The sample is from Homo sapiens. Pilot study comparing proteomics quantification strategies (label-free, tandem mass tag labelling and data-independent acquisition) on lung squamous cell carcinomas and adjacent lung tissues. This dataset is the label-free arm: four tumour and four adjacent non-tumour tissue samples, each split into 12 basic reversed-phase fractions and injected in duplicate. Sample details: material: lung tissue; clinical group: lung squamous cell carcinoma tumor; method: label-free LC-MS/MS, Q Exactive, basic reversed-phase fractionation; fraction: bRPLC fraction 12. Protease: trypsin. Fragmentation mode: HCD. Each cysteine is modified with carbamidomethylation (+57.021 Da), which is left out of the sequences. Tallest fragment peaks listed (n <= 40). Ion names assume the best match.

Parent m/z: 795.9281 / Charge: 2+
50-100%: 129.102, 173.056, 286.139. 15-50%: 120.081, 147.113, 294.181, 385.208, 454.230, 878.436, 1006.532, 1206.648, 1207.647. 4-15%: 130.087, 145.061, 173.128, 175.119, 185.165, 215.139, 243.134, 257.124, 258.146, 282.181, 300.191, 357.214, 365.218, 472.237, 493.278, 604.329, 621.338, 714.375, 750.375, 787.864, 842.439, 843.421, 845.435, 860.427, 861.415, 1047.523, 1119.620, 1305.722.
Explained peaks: 147.113 = y1 | 294.181 = y2 | 365.218 = y3 | 493.278 = y4 | 621.338 = y5 | 750.375 = y6 | 878.436 = y7 | 1006.532 = y8 | 1119.620 = y9 | 1206.648 = y10 | 1305.722 = y11 | 173.056 = b1 | 286.139 = b2 | 385.208 = b3 | 472.237 = b4 | 357.214 = b6++ | 129.102 = y1-H2O | 130.087 = y1-NH3 | 860.427 = y7-H2O | 861.415 = y7-NH3 | 454.230 = b4-H2O | 145.061 = a1 | 258.146 = a2 | 257.124 = int. QQ | 282.181 = int. LVS-H2O | 300.191 = int. LVS | 120.081 = imm(F) | 1207.647 = y10 isotope
Suggested sequence: (+43.01)-ELVSLKQEQQAFK
Certainty: very high
Modified residues: carbamylation on the N-terminus | Matched intensity: 88% | Bonds covered: 12 of 12 | Organism: Homo sapiens | Observed mass: 1589.842 Da | Order not shown by the fragments: none